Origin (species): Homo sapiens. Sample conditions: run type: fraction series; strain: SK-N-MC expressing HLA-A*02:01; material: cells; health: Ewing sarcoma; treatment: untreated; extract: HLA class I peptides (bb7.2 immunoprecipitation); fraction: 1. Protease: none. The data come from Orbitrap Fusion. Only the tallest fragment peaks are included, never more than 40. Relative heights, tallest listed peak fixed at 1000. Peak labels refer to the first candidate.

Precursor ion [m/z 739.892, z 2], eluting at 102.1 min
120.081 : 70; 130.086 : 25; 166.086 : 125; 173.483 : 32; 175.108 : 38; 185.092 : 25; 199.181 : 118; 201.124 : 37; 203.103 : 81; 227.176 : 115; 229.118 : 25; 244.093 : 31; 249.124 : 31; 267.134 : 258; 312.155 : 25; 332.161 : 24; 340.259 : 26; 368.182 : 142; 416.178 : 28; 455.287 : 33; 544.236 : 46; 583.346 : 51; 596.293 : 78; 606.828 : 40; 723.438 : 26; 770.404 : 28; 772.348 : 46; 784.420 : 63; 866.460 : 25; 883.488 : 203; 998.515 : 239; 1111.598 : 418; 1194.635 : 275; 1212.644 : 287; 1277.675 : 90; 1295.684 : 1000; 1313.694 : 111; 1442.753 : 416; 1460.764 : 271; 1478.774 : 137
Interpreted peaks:
| m/z | ion |
|---|---|
| 120.081 | immonium F |
| 166.086 | y1 |
| 175.108 | int TT-CO |
| 185.092 | int TT-H2O |
| 199.181 | a2 |
| 201.124 | int LD-CO |
| 203.103 | int TT |
| 227.176 | b2 |
| 229.118 | int LD |
| 244.093 | int DQ |
| 249.124 | y2-H2O |
| 267.134 | y2 |
| 340.259 | b3 |
| 368.182 | y3 |
| 416.178 | int SNVD |
| 455.287 | b4 |
| 583.346 | b5 |
| 596.293 | y5 |
| 784.420 | b7 |
| 866.460 | b8-NH3 |
| 883.488 | b8 |
| 998.515 | b9 |
| 1111.598 | b10 |
| 1194.635 | b11-H2O |
| 1212.644 | b11 |
| 1295.684 | b12-H2O |
| 1313.694 | b12 |
| 1478.774 | parent |
Putative peptide: LLLDQSNVDITTF, probability 0.99
Chemical formula: C66H107N15O23; Bond coverage: 10 of 12; Organism: Homo sapiens; Neutral mass: 1477.769 Da